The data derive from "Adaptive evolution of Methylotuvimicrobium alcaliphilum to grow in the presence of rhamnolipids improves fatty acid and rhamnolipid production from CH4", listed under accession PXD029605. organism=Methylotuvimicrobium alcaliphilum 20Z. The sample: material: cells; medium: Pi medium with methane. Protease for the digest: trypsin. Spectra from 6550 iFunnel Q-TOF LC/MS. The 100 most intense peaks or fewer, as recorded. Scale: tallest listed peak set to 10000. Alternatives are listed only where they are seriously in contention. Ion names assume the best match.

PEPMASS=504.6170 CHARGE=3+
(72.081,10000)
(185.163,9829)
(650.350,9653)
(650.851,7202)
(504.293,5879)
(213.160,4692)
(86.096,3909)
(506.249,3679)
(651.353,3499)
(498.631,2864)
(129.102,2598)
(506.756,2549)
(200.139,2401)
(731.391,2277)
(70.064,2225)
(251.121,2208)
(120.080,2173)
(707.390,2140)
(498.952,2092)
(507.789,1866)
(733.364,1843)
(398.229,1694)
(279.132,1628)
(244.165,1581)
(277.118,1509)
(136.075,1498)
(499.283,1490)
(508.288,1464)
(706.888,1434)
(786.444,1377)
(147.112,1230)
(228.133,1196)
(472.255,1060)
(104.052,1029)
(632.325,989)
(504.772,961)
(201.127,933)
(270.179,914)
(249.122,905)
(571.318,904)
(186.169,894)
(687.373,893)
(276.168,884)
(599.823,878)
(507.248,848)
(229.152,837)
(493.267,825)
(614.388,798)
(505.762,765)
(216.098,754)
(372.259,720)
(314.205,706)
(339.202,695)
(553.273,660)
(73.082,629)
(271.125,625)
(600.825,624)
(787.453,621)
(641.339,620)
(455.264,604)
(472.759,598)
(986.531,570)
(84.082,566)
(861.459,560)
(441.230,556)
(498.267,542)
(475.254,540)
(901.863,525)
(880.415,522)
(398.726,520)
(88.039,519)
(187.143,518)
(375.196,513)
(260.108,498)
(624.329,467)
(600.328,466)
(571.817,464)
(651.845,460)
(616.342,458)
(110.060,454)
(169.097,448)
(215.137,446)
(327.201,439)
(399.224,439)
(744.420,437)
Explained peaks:
y1	147.11
y2	244.17
y3	372.26
y5	614.39
y9 2+	493.27
y11 2+	571.32
y12 2+	599.82
y13 2+	650.35
y14 2+	706.89
b2	213.16
b3	314.21
y1-H2O	129.10
y13-H2O 2+	641.34
b7-H2O	624.33
a2	185.16
prec-NH3 3+	498.95
internal-LT-CO	187.14
internal-LT	215.14
internal-TGG	216.10
imm(P)	70.06
imm(V)	72.08
imm(K-NH3)	84.08
imm(L/I)	86.10
imm(D)	88.04
imm(V) 13C	73.08
a2 13C	186.17
prec-NH3 3+ 13C	499.28
y11 2+ 13C	571.82
y12 2+ 13C	600.33
y12 2+ 13C2	600.83
y13 2+ 13C	650.85
y13 2+ 13C2	651.35
y14 2+ 13C	707.39
Proposed peptide: VLTGGVDANALEKPK, 99%
Formula: C66H114N18O22 | Monoisotopic mass: 1510.8355 Da | Mass error: -4.2 ppm | Matched intensity: 55% | Source protein: Transcription termination factor Rho (rho, G4T0L4) | Species: Methylotuvimicrobium alcaliphilum | Neutral mass: 1510.829 Da